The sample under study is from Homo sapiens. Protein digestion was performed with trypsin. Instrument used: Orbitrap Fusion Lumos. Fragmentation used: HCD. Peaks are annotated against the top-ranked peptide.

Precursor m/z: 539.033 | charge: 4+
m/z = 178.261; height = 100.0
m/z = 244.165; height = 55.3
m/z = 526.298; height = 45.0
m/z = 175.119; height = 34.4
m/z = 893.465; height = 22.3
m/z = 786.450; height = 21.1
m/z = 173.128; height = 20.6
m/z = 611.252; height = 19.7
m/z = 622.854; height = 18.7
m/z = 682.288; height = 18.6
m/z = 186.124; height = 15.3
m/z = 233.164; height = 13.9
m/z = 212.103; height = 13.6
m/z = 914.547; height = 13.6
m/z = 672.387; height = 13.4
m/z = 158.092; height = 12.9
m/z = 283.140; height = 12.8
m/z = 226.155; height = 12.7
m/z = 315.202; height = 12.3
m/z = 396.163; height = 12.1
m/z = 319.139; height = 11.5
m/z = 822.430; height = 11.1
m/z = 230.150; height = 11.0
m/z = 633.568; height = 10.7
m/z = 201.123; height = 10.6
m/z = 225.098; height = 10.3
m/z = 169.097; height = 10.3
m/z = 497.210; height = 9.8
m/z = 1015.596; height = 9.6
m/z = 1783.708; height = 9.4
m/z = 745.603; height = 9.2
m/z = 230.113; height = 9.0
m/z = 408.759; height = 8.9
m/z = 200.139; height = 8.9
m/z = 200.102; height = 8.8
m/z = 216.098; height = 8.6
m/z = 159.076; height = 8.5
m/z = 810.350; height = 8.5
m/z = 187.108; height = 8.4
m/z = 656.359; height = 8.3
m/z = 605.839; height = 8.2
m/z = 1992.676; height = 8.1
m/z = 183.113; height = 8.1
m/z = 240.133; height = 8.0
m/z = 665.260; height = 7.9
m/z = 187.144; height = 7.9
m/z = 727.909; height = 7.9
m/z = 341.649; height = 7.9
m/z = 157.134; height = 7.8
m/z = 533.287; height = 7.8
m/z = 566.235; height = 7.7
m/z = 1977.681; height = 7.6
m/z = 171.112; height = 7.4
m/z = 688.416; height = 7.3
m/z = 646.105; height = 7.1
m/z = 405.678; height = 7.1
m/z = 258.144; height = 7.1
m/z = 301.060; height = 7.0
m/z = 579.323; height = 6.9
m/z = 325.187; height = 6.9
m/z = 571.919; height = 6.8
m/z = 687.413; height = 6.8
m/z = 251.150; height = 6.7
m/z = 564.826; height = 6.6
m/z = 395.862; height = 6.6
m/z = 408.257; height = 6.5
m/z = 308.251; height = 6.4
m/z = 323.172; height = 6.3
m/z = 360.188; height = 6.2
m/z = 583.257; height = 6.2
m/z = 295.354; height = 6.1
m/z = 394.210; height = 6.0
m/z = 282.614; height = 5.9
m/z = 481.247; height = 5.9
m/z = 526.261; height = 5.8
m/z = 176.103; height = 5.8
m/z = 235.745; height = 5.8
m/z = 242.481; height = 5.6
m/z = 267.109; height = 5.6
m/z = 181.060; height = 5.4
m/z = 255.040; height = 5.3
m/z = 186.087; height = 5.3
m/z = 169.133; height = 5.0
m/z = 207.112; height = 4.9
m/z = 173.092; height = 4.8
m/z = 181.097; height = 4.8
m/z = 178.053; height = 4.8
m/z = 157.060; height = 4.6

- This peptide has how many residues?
  Its length is 20 residues.

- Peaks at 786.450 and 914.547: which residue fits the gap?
  The observed gap, 128.097, agrees with the residue mass of lysine (K), 128.095.

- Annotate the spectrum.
  y2 244.165, y3 315.202, y5 526.298, y7 786.450, y8 914.547, y9 1015.596, y11++ 622.854, y12++ 672.387, b2 216.098, b5 497.210, b6 611.252, b7 682.288, b7++ 341.649, b8 810.350, b8++ 405.678, y2-H2O 226.155, y13-NH3++ 727.909, b7-NH3 665.260, a6 583.257, internal PNA 283.140, internal LPN 325.187, internal HSGN 396.163

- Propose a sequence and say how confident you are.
  SQHSGNAQVTQTKFLPNAPK (0.99)